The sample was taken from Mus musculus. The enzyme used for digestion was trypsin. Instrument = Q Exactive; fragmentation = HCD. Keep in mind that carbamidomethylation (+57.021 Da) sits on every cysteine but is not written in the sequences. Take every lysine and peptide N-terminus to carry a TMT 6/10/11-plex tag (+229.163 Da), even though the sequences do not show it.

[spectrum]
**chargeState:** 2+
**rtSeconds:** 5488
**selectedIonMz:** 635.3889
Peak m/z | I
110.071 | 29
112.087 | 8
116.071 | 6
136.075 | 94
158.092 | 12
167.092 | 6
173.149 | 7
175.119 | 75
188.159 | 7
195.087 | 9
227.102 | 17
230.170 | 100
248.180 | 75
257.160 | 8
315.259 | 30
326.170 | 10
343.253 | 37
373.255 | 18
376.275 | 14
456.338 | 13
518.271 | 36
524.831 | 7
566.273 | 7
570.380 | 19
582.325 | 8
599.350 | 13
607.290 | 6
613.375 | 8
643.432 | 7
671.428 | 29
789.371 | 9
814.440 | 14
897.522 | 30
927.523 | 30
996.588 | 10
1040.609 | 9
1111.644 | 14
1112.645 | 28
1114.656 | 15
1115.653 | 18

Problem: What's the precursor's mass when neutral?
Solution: 1268.763 Da, which is the difference m/z − 1.00728 multiplied by 2.

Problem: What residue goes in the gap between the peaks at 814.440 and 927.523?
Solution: They sit 113.083 apart, and that matches leucine or isoleucine (L/I) (residue mass 113.084).

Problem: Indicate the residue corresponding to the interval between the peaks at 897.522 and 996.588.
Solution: The distance between the peaks is 99.066, which fits the residue mass of valine (V), 99.068.

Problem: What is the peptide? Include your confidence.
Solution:
- IINTPEVVR	very high, 99%

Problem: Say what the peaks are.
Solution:
112.087  immonium R-NH3
158.092  y1-NH3
175.119  y1
230.170  intact tag
257.160  y2-NH3
315.259  a1
326.170  internal PEV
343.253  b1
373.255  y3
456.338  b2
570.380  b3
582.325  y5-NH3
599.350  y5
643.432  a4
671.428  b4
814.440  y7
897.522  b6
927.523  y8
996.588  b7

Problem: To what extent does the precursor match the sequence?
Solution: Computed m/z 635.3900, giving -1.8 ppm error.

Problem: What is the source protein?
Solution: EH domain-containing protein 1 (Ehd1, Q9WVK4), residues 243 to 251.

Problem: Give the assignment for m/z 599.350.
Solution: m/z 599.350: y5, the last 5 residues (PEVVR), charge 1+.

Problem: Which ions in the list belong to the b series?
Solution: b1, b2, b3, b4, b6 and b7.